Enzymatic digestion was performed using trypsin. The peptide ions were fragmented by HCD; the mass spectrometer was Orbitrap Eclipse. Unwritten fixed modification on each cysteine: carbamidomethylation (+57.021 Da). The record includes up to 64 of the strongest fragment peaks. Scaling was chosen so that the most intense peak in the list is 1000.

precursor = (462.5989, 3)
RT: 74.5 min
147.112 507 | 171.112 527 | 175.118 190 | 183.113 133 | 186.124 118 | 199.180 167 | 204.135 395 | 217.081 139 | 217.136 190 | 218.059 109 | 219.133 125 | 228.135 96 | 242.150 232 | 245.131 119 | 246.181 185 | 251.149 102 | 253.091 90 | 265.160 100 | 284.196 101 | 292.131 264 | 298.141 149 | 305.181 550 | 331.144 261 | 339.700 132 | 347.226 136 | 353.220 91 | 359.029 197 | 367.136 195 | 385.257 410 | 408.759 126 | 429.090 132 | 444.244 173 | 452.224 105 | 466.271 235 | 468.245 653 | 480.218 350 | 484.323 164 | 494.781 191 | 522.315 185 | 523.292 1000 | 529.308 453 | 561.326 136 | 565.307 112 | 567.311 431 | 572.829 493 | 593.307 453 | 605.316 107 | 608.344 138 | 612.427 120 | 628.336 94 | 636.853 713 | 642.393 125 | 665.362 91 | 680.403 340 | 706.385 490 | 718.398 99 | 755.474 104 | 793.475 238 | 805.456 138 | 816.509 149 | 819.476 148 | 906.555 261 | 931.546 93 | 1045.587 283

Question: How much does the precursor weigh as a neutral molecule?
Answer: Computed: 1384.775 Da. Method: (m/z − 1.00728) × 3.

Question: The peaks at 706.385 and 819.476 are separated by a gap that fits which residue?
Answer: Peak-to-peak difference 113.091; matches leucine or isoleucine (L/I), residue mass 113.084.

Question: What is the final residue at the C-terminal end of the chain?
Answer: The residue is lysine (K).

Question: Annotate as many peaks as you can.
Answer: [(147.112, "y1"), (186.124, "y2-H2O"), (204.135, "y2"), (228.135, "b2"), (305.181, "y3"), (367.136, "int(NDH)"), (452.224, "a4"), (468.245, "y4"), (480.218, "b4"), (522.315, "y9^2+"), (565.307, "a5"), (567.311, "y5"), (593.307, "b5"), (628.336, "y11-NH3^2+"), (636.853, "y11^2+"), (680.403, "y6"), (706.385, "b6"), (793.475, "y7"), (819.476, "b7"), (906.555, "y8")]

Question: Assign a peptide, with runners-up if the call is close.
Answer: INDHLLLVYTGK
ID confidence: 99%

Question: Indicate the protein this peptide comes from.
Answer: L-fucose kinase (Fcsk, A0A8C2QQ86), residues 923 to 934; it is shared, with other genes numbering 1.